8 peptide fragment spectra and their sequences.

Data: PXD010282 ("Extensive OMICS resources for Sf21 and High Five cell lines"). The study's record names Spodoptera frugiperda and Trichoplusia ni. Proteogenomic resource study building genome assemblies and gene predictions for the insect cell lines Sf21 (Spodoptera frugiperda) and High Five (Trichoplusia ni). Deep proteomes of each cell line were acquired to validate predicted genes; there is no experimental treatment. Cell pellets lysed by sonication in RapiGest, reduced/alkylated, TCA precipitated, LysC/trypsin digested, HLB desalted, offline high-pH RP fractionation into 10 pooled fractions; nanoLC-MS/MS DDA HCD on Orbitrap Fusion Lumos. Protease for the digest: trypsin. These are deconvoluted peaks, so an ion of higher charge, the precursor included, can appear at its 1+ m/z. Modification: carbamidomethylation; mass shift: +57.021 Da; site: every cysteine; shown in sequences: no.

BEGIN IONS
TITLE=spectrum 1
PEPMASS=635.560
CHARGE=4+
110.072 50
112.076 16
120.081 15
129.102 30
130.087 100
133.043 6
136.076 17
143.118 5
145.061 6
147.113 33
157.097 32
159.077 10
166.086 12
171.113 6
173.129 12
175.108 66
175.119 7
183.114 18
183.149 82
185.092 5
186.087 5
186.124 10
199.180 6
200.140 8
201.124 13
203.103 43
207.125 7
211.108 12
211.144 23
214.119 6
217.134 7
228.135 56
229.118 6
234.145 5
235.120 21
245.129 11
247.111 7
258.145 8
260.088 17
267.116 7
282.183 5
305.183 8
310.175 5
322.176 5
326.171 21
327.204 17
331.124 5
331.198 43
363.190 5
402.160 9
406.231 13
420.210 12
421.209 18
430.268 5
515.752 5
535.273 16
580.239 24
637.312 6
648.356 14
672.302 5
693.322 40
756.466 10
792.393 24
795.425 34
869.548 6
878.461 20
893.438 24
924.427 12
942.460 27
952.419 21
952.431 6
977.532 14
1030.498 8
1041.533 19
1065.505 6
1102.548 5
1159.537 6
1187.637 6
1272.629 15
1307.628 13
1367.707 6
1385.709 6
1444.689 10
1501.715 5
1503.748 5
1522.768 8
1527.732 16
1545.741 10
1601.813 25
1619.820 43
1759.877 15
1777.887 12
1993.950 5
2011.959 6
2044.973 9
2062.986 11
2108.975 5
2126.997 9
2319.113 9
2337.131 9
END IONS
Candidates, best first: {"TTPLDSM[+15.9949]GTPHILEHTVLCGSEK": "99%"}
Elemental formula: C107H175N29O38S2
Fragment ions: imm H = 110.072, y(1)-18 = 129.102, y(1)-17 = 130.087, imm C(cam) = 133.043, y(1) = 147.113, a(2) = 175.108, b(2)-18 = 185.092, b(2) = 203.103, y(2)-18 = 258.145, int PLD = 326.171, y(3) = 363.190, y(4) = 420.210, y(9)^2 = 515.752, y(5) = 580.239, y(6) = 693.322, y(7) = 792.393, y(8) = 893.438, y(9) = 1030.498, y(10) = 1159.537, y(11) = 1272.629, y(12)-18 = 1367.707, y(12) = 1385.709, y(13) = 1522.768, y(14)-18 = 1601.813, y(14) = 1619.820, y(16)-18 = 1759.877, y(16) = 1777.887, y(18)-18 = 1993.950, y(18) = 2011.959, y(19)-64 = 2062.986, y(19)-18 = 2108.975, y(19) = 2126.997, y(21)-18 = 2319.113, y(21) = 2337.131

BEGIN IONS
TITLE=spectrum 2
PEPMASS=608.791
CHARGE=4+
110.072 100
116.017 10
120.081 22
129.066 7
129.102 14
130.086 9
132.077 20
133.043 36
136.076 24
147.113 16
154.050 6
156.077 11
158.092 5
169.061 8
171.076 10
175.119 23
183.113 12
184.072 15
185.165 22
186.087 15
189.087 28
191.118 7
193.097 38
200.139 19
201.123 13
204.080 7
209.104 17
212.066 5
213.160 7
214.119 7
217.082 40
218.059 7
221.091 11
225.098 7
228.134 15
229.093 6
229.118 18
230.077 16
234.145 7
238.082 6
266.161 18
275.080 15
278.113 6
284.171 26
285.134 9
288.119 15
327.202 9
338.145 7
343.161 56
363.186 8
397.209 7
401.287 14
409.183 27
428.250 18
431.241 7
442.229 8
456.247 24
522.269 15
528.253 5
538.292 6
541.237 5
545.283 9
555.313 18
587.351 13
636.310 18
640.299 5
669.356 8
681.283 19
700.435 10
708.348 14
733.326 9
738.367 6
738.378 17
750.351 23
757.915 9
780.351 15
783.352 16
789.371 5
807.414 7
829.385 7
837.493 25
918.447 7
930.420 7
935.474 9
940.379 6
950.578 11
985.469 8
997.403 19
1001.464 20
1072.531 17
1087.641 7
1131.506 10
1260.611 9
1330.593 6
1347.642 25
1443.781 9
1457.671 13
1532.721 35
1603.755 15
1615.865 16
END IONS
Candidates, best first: {"LDNLVNCAGQSTSHQVYNFHK": "99%"}
Elemental formula: C104H158N32O34S
Fragment ions: imm H = 110.072, imm F = 120.081, y(1)-18 = 129.102, y(1)-17 = 130.086, imm C(cam) = 133.043, imm Y = 136.076, y(1) = 147.113, a(2) = 201.123, b(2) = 229.118, y(2)-18 = 266.161, y(2) = 284.171, int NLV = 327.202, b(3) = 343.161, a(4) = 428.250, y(3) = 431.241, int DNLV = 442.229, b(4) = 456.247, y(4)-17 = 528.253, b(5)-17 = 538.292, y(4) = 545.283, b(5) = 555.313, b(6) = 669.356, y(5) = 708.348, y(6) = 807.414, b(7) = 829.385, y(7)-17 = 918.447, y(16)-18^2 = 930.420, y(7) = 935.474, b(18)^2 = 1001.464, y(8) = 1072.531, y(10) = 1260.611, y(11) = 1347.642, y(13) = 1532.721, y(14) = 1603.755

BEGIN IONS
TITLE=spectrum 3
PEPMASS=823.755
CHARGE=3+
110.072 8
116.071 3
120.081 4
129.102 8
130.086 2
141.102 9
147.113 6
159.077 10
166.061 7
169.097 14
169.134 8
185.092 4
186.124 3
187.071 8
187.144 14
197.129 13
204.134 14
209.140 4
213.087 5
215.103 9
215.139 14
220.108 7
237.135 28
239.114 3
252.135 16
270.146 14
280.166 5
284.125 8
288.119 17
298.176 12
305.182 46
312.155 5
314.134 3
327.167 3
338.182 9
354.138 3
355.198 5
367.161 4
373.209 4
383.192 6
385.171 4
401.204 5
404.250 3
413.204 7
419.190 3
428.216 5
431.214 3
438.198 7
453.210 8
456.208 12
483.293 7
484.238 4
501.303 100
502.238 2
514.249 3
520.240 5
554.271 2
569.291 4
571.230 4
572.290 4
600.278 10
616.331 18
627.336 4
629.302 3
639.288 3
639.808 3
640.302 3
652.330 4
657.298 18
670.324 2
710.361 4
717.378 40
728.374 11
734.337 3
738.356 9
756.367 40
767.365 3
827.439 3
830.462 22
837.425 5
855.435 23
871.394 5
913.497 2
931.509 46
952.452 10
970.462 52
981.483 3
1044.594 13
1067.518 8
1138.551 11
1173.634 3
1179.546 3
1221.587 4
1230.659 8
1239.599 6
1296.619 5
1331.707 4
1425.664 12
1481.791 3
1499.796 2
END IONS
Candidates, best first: {"VHTDFGVVDPATGEITITDPVTGK": "99%"}
Elemental formula: C109H173N27O38
Taxon: Spodoptera frugiperda
Fragment ions: imm H = 110.072, imm F = 120.081, y(1)-18 = 129.102, y(1)-17 = 130.086, int PA-28 = 141.102, y(1) = 147.113, int TG = 159.077, int PA = 169.097, int PV-28 = 169.134, int DP-28 = 185.092, y(2)-18 = 186.124, int GE = 187.071, int IT-28 = 187.144, int PV = 197.129, y(2) = 204.134, a(2) = 209.140, int DP = 213.087, int VD = 215.103, int IT = 215.139, b(2) = 237.135, int HT = 239.114, int PAT-18 = 252.135, int PAT = 270.146, int PVT-18 = 280.166, int DPA = 284.125, int TGE = 288.119, int PVT = 298.176, y(3) = 305.182, int VDP = 312.155, int TDP = 314.134, int PATG = 327.167, b(3) = 338.182, int HTD = 354.138, int PVTG = 355.198, int VDPA = 383.192, int DPAT = 385.171, int TGEI = 401.204, y(4) = 404.250, int TDPV = 413.204, int DFGV = 419.190, int TITD = 431.214, b(4) = 453.210, int PATGE = 456.208, y(5)-18 = 483.293, y(5) = 501.303, int PATGEI = 569.291, b(5) = 600.278, y(6) = 616.331, a(6) = 629.302, b(6)-18 = 639.288, b(13)-18^2 = 639.808, b(6) = 657.298, y(7) = 717.378, a(7) = 728.374, b(7)-18 = 738.356, b(7) = 756.367, a(8) = 827.439, y(8) = 830.462, b(8)-18 = 837.425, b(8) = 855.435, y(9)-18 = 913.497, y(9) = 931.509, b(9)-18 = 952.452, b(9) = 970.462, y(10) = 1044.594, b(10) = 1067.518, b(11) = 1138.551, y(11) = 1173.634, b(12)-18 = 1221.587, y(12) = 1230.659, b(12) = 1239.599, b(13) = 1296.619, y(13) = 1331.707, b(14) = 1425.664, y(15)-18 = 1481.791, y(15) = 1499.796

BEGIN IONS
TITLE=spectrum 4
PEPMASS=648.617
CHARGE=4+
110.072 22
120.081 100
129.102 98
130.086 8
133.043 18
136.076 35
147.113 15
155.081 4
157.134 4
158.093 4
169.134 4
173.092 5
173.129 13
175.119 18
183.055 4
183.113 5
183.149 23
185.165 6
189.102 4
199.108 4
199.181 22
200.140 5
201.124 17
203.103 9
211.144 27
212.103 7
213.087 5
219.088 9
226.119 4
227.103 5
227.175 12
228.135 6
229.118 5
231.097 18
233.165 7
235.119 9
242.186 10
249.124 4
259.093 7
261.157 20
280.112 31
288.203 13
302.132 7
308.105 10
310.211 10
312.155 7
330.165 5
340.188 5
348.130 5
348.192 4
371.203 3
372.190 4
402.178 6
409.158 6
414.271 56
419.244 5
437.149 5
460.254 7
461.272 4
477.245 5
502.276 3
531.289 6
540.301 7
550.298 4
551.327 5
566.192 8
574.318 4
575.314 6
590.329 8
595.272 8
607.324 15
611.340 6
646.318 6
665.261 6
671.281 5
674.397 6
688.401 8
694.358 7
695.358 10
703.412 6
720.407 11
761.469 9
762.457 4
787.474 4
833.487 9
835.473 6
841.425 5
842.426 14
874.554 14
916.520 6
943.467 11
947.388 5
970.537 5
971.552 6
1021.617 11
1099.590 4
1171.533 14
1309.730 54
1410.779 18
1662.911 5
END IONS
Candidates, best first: {"LKPLVTEATEVTPLEHLIFAQNK": "99%"}
Elemental formula: C119H195N29O35
Fragment ions: imm H = 110.072, imm F = 120.081, y(1)-18 = 129.102, y(1)-17 = 130.086, y(1) = 147.113, b(2) = 242.186, y(2) = 261.157, int PLV = 310.211, int VTE-18 = 312.155, int VTE = 330.165, int PLE = 340.188, y(3)-18 = 371.203, y(3)-17 = 372.190, y(4) = 460.254, int PLEH = 477.245, int PLVTE = 540.301, y(9)^2 = 550.298, int PLEHL = 590.329, y(5) = 607.324, int PLVTEA = 611.340, int PLEHLI = 703.412, y(6) = 720.407, y(7) = 833.487, y(8) = 970.537, y(9) = 1099.590, y(11) = 1309.730, y(12) = 1410.779

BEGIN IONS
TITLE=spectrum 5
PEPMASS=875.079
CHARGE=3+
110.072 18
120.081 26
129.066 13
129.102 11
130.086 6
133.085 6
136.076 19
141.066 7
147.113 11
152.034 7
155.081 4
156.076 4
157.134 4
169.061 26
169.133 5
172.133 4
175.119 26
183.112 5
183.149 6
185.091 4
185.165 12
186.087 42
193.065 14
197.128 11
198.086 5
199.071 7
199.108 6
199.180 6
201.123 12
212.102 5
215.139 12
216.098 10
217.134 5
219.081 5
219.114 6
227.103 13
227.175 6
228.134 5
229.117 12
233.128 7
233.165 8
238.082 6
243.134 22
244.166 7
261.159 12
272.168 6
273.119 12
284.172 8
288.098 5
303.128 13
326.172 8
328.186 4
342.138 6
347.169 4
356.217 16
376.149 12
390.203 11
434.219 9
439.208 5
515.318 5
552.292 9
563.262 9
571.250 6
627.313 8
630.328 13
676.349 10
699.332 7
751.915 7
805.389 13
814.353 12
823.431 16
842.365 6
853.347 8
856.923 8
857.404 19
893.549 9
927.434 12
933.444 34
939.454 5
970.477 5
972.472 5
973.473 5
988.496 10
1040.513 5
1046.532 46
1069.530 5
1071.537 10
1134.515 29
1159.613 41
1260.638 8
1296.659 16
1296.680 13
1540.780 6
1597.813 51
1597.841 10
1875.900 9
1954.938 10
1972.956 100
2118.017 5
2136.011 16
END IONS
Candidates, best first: {"GQSSQYPYDGPFHLIQEIECVR": "99%"}
Elemental formula: C116H171N31O37S
Fragment ions: imm H = 110.072, imm F = 120.081, imm Y = 136.076, int GP = 155.081, b(2)-17 = 169.061, y(1) = 175.119, b(2) = 186.087, int QS-18 = 198.086, int LI-28 = 199.180, int EI-28 = 215.139, int QS = 216.098, int LI = 227.175, int EI = 243.134, b(3) = 273.119, int QSS = 303.128, b(4)-18 = 342.138, int PYD = 376.149, y(3) = 434.219, int GPFH = 439.208, y(4) = 563.262, y(5) = 676.349, y(6) = 805.389, y(14)^2 = 856.923, y(7) = 933.444, y(8) = 1046.532, y(9) = 1159.613, y(10) = 1296.680, y(12) = 1540.780, y(13) = 1597.813, y(15) = 1875.900, y(16)-18 = 1954.938, y(16) = 1972.956, y(17)-18 = 2118.017, y(17) = 2136.011

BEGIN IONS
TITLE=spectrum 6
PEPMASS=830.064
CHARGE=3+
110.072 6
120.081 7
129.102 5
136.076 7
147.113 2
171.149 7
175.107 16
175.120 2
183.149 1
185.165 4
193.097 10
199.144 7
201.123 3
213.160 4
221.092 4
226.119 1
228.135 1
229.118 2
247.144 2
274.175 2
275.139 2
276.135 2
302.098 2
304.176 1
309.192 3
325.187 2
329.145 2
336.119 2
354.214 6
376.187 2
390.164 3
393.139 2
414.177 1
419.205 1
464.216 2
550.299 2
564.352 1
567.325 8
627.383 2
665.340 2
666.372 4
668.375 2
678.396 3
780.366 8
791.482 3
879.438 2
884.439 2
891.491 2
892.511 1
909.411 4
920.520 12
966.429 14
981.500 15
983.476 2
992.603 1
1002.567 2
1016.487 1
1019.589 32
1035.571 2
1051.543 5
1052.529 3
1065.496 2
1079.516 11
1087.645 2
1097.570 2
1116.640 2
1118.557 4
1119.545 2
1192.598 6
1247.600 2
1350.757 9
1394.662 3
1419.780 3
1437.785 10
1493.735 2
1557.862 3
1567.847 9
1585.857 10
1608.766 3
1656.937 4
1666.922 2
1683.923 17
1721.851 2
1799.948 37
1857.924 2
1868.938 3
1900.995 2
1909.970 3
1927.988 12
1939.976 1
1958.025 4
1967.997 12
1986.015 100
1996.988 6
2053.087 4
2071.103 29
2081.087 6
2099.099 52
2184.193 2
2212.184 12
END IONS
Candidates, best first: {"GYDGVGAFLDVFEHPSETPPPTR": "90%"}
Elemental formula: C113H162N28O36
Fragment ions: imm H = 110.072, imm F = 120.081, imm Y = 136.076, y(1) = 175.120, a(2) = 193.097, b(2) = 221.092, b(3) = 336.119, b(4) = 393.139, y(5)-17 = 550.299, y(5) = 567.325, y(6) = 668.375, y(8) = 884.439, y(9) = 981.500, y(10) = 1118.557, y(11) = 1247.600, y(12) = 1394.662, y(13) = 1493.735, y(14) = 1608.766, y(15) = 1721.851, y(16) = 1868.938, y(17) = 1939.976, y(18) = 1996.988

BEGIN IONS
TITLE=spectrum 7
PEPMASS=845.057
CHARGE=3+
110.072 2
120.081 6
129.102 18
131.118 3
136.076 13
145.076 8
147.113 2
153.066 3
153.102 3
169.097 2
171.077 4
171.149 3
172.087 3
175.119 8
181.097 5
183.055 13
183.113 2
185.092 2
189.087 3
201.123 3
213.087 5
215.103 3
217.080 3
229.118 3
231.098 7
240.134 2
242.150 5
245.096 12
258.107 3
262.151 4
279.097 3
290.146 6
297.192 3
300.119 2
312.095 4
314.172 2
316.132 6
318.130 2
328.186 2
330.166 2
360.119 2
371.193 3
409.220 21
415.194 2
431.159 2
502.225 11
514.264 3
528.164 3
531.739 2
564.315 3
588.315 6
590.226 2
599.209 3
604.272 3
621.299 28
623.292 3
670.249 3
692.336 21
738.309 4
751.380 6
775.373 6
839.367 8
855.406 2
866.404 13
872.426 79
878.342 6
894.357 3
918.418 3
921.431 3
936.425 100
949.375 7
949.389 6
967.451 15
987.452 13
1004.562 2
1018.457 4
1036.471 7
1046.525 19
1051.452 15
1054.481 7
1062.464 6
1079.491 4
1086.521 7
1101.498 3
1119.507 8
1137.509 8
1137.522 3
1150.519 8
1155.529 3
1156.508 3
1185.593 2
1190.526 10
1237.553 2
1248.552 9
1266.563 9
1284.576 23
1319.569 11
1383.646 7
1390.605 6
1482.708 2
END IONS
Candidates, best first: {"KPASGFYDTSTEVVDPM[+15.9949]APDFSR": "85%", "KPSAGFYDTSTEVVDPM[+15.9949]APDFSR": "10%"}
The fragments do not clearly separate these candidates.
Elemental formula: C111H165N27O39S
Fragment ions (top candidate): imm F = 120.081, imm Y = 136.076, int PA = 169.097, int TS-18 = 171.077, y(1) = 175.119, int DP-28 = 185.092, int TS = 189.087, int EV-28 = 201.123, int DP = 213.087, int VD = 215.103, int DT = 217.080, int EV = 229.118, int TE = 231.098, int PM[+15.9949] = 245.096, y(2) = 262.151, int YD = 279.097, b(3) = 297.192, int STE-18 = 300.119, int VVD = 314.172, int PM[+15.9949]A = 316.132, int STE = 318.130, int EVV = 328.186, int TEV = 330.166, y(3) = 409.220, int DPM[+15.9949]A = 431.159, b(6) = 588.315, y(5)-17 = 604.272, y(5) = 621.299, y(6) = 692.336, b(7) = 751.380, y(7)-64 = 775.373, y(7) = 839.367, b(8) = 866.404, y(8)-64 = 872.426, y(8)-18 = 918.418, y(8) = 936.425, b(9) = 967.451, y(9)-64 = 987.452, b(10)-18 = 1036.471, y(9) = 1051.452, b(10) = 1054.481, y(10)-64 = 1086.521, b(11)-18 = 1137.522, y(10) = 1150.519, b(11) = 1155.529, y(11)-64 = 1185.593, b(12)-18 = 1266.563, b(12) = 1284.576, b(13) = 1383.646, b(14) = 1482.708

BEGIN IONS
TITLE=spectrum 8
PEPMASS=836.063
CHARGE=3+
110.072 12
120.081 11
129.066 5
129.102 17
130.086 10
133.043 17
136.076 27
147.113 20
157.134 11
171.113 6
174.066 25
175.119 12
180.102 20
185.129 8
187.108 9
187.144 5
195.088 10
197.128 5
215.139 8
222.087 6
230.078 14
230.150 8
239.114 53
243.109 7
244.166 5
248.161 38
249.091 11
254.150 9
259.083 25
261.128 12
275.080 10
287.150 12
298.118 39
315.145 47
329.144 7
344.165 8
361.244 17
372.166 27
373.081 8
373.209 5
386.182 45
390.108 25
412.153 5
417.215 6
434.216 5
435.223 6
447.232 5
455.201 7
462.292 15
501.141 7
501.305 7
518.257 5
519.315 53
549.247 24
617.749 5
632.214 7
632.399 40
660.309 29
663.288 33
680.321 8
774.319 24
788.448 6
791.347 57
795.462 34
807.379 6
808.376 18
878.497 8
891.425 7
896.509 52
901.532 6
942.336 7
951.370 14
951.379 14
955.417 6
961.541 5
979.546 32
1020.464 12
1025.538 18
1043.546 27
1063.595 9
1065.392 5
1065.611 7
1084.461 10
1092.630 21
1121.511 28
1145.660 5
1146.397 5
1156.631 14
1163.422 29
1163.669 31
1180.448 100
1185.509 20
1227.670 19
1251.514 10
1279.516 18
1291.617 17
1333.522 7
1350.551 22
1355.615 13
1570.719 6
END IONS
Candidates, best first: {"THFYNQCNDVALM[+15.9949]TYLGTITK": "99%"}
Elemental formula: C110H168N28O35S2
Fragment ions: imm H = 110.072, imm F = 120.081, y(1)-18 = 129.102, y(1)-17 = 130.086, imm C(cam) = 133.043, imm Y = 136.076, y(1) = 147.113, int AL-28 = 157.134, int VA = 171.113, int AL = 185.129, int TI-28 = 187.144, int TI-18 = 197.128, int TI = 215.139, int ND = 230.078, y(2)-18 = 230.150, b(2) = 239.114, int NQ = 243.109, y(2) = 248.161, int M[+15.9949]T = 249.091, int LM[+15.9949] = 261.128, int CN = 275.080, int NDV = 329.144, y(3) = 361.244, int GTIT = 373.209, b(3) = 386.182, int CND = 390.108, int M[+15.9949]TY = 412.153, int TYLG = 435.223, y(4) = 462.292, y(5)-18 = 501.305, y(5) = 519.315, b(4) = 549.247, y(6) = 632.399, b(5) = 663.288, b(6)-17 = 774.319, b(6) = 791.347, y(7) = 795.462, y(8)-18 = 878.497, y(8) = 896.509, b(7) = 951.379, y(9)-64 = 979.546, y(9)-18 = 1025.538, y(9) = 1043.546, y(10)-64 = 1092.630, b(19)-17^2 = 1121.511, y(10) = 1156.631, b(9)-17 = 1163.422, y(11)-64 = 1163.669, b(9) = 1180.448, y(11) = 1227.670, a(10) = 1251.514, b(10) = 1279.516, b(11)-17 = 1333.522, b(11) = 1350.551